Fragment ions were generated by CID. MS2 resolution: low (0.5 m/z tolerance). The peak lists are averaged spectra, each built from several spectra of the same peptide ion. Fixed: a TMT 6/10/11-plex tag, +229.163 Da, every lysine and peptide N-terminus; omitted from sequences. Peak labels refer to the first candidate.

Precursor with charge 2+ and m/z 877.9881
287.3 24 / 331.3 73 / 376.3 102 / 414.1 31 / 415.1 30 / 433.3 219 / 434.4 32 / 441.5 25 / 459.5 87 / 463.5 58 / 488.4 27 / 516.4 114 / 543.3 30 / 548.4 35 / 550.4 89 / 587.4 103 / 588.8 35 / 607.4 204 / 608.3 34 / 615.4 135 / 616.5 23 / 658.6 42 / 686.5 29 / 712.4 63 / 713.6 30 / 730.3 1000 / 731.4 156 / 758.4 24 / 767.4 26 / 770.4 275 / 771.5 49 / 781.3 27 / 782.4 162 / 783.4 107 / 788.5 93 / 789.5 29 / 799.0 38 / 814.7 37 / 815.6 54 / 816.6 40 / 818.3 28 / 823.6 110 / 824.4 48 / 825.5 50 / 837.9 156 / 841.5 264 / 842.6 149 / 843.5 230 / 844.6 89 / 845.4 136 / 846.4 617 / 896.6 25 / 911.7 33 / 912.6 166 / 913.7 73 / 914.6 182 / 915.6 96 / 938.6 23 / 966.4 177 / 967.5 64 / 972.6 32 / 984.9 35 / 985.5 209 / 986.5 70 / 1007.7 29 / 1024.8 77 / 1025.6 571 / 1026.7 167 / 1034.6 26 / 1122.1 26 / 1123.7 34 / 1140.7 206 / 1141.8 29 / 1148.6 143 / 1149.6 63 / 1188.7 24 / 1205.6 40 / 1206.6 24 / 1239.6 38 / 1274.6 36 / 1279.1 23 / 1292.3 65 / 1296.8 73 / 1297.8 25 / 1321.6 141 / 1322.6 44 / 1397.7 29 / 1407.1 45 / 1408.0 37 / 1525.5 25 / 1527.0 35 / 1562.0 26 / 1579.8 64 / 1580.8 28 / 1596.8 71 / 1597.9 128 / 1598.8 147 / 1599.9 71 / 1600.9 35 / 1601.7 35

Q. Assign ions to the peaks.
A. y1+ (376.3), y3+ (550.4), y4+ (607.4), y5+ (770.4), y6+ (841.5), y7+ (912.6), y8+ (1025.6), y9+ (1140.7), y10+ (1239.6), y11+ (1296.8), b1+ (331.3), b2+ (459.5), b3+ (516.4), b4+ (615.4), b5+ (730.3), b6+ (843.5), b7+ (914.6), b8+ (985.5), b9+ (1148.6), y9-NH3+ (1123.7), b5-H2O+ (712.4), b6-H2O+ (825.5), b7-H2O+ (896.6), b10-NH3+ (1188.7), b11-H2O+ (1274.6), a3+ (488.4), a4+ (587.4), y4+ isotope (608.3), b4+ isotope (616.5), b5-H2O+ isotope (713.6), b5+ isotope (731.4), y5+ isotope (771.5), y6+ isotope (842.6), b6+ isotope (844.6), y7+ isotope (913.7), b7+ isotope (915.6), b8+ isotope (986.5), y8+ isotope (1026.7), y9+ isotope (1141.8), b9+ isotope (1149.6), y11+ isotope (1297.8)

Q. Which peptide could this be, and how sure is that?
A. TQGVDIAAYGSSK, secure, 99%